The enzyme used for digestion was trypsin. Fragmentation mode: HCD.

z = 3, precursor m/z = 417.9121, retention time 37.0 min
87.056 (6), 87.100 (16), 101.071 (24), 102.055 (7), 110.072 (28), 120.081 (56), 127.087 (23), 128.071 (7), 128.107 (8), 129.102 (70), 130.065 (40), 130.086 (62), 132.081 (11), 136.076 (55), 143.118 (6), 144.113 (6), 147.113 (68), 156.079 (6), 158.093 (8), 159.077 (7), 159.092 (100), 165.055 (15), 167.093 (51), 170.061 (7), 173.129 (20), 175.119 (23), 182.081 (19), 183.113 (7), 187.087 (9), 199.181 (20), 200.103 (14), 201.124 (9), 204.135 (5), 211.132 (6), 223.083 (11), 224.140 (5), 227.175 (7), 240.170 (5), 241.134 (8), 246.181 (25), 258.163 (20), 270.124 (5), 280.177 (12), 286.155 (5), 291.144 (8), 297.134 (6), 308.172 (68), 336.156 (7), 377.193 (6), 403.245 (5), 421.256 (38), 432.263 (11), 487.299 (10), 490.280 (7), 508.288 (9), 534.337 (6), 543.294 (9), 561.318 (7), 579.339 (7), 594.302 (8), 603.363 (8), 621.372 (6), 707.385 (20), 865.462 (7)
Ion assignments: 147.113 [y1]; 246.181 [y2]; 432.263 [y3]; 227.175 [b2]; 421.256 [b3]; 211.132 [b3++]; 534.337 [b4]; 621.372 [b5]; 129.102 [y1-H2O]; 130.086 [y1-NH3]; 543.294 [y4-NH3]; 403.245 [b3-H2O]; 603.363 [b5-H2O]; 199.181 [a2]; 508.288 [internal LH[+57.0215]LS]; 101.071 [Q immonium]; 110.072 [H immonium]; 159.092 [W immonium]
Candidate sequences:
#1 LLH[+57.0215]LSAQWVK | 0.85
#2 [+57.0215]-LLHLSAQWVK | 0.05
The site of the modification is ambiguous.
Elemental formula: C59H94N16O14
Monoisotopic mass: 1250.7135 Da
Share of listed intensity explained: 43%
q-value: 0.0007
Neutral mass: 1250.714 Da
Stretches of unproven order: A6-Q7